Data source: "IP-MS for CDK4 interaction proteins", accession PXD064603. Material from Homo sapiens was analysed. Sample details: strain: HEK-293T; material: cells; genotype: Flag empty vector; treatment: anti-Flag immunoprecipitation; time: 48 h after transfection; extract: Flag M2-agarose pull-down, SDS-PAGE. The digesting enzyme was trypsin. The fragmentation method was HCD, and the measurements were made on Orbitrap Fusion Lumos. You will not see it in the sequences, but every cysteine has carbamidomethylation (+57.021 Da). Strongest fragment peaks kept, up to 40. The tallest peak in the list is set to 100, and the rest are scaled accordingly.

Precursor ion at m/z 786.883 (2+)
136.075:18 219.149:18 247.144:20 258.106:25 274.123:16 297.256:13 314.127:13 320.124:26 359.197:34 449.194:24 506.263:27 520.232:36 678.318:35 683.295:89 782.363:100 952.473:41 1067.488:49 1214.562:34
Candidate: no peptide assigned
Neutral mass: 1571.751 Da